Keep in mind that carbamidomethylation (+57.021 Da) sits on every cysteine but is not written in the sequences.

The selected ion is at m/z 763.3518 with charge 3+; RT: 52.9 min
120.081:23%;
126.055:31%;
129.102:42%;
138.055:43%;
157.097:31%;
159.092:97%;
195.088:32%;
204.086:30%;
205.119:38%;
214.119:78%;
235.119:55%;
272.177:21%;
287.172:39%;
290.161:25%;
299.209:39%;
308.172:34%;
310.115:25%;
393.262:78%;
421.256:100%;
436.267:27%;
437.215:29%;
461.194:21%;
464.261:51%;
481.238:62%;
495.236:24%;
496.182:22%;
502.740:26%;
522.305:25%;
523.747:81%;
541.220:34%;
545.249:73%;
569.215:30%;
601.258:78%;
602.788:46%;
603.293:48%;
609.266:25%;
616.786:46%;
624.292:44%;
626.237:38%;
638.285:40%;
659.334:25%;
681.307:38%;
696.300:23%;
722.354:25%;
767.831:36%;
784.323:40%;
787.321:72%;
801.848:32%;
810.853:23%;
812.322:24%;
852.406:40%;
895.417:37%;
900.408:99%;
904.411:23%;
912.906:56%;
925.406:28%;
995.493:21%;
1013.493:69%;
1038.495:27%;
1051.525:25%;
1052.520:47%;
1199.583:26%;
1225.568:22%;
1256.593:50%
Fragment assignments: 900.41 y9, 159.09 Imm-W, 601.26 y6, 214.12 b2, 545.25 b10++, 787.32 y8, 1013.49 y10, 912.91 y17++, 464.26 b4, 1256.59 y12, 129.10 a1, 638.29 b11++, 299.21 a3, 626.24 int. PSSCHG, 205.12 y2, 895.42 b8, 308.17 int. GIH, 157.10 b1, 569.22 int. PSSCH, 437.22 int. LGEH, 436.27 a4, 1199.58 y11, 310.12 int. HGD, 995.49 y10-H2O
Hits:
1. [+43.0058]-LGIHPSSCHGWILGEHGDSSV, probability 90%
PTMs: carbamylation on the N-terminus | Molecular formula: C98H146N30O32S | Monoisotopic mass: 2287.0440 Da | Mass error: -4.6 ppm | Protein: L-lactate dehydrogenase B chain (LDHB, P07195) | Protein positions: 179-199 | Species: Homo sapiens

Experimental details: The origin of the sample is Homo sapiens. Conditions of this sample: clinical group: histologically normal; time: adult; material: monocytes; extract: basic reversed-phase peptide fractionation; method: basic reversed-phase fractionation, LTQ Orbitrap Elite; fraction: 23. Fragmentation was carried out by HCD.